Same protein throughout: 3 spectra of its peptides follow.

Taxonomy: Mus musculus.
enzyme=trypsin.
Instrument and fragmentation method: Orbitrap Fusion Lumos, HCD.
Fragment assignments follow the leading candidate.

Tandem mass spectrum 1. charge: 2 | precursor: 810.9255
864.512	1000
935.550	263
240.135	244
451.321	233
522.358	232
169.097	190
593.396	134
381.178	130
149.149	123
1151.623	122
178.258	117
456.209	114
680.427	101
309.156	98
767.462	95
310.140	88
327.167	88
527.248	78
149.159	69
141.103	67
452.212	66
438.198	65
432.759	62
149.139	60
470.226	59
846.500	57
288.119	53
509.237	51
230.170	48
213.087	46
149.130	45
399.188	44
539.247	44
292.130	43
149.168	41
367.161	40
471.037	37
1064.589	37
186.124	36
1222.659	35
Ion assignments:
ion	m/z
y1+	451.321
y2+	522.358
y3+	593.396
y4+	680.427
y5+	767.462
y6+	864.512
y7+	935.550
y8+	1064.589
y9+	1151.623
y10+	1222.659
b4+	399.188
b5+	470.226
y6-H2O+	846.500
b2-H2O+	213.087
b3-H2O+	310.140
b4-H2O+	381.178
b5-H2O+	452.212
b6-H2O+	539.247
int. PA-CO	141.103
int. PA	169.097
int. PAA	240.135
int. ASE	288.119
int. PAAS	327.167
int. PAASE	456.209
int. PAASEA	527.248
Sequence: ETPAASEAPSSAAK[TMTpro], probability 0.99

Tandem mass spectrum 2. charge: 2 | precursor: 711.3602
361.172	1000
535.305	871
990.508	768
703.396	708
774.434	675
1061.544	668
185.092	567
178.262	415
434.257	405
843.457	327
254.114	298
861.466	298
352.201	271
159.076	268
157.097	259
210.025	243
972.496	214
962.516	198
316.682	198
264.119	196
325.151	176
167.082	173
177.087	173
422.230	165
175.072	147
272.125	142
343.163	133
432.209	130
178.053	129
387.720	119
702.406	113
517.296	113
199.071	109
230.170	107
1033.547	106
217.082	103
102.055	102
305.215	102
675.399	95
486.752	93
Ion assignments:
ion	m/z
y2+	177.087
y3+	264.119
y4+	361.172
y5+	432.209
b1+	434.257
b2+	535.305
b4+	703.396
b5+	774.434
b6+	861.466
b7+	990.508
b8+	1061.544
y2-H2O+	159.076
y4-H2O+	343.163
b2-H2O+	517.296
b6-H2O+	843.457
b7-H2O+	972.496
a4+	675.399
a7+	962.516
a8+	1033.547
int. PS-CO	157.097
int. PS-H2O	167.082
int. SS	175.072
int. PS	185.092
int. SE-H2O	199.071
int. SE	217.082
int. PSS-H2O	254.114
int. PSS	272.125
imm. E	102.055
tag ion	305.215
Sequence: [TMTpro]-ETPAASEAPSSA, probability 0.99

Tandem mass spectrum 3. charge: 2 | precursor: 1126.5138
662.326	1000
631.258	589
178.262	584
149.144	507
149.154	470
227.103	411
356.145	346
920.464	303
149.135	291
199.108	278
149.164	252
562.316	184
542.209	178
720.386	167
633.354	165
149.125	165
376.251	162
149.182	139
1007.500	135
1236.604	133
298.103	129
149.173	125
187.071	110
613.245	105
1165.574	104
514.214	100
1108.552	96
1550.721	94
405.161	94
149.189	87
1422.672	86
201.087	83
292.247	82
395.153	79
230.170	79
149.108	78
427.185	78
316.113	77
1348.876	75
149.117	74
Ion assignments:
ion	m/z
y4+	405.161
y6+	631.258
b1+	376.251
b3+	562.316
b4+	633.354
b5+	720.386
b7+	920.464
b8+	1007.500
b9+	1108.552
b10+	1165.574
b11+	1236.604
b13+	1422.672
b15+	1550.721
y2-H2O+	201.087
y6-H2O+	613.245
int. EEG-H2O	298.103
int. EEG	316.113
int. PEE	356.145
int. APEE	427.185
int. PEEGE	542.209
Sequence: [TMTpro]-AGEASAESTGAADGAAPEEGEA, probability 0.99

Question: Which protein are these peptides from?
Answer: Brain acid soluble protein 1 (Basp1, Q91XV3).

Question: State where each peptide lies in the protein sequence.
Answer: AGEASAESTGAADGAAPEEGEA (124-145), ETPAASEAPSSA (182-193), ETPAASEAPSSAAK (182-195).

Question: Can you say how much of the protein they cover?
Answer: 36 of 226 residues (16%).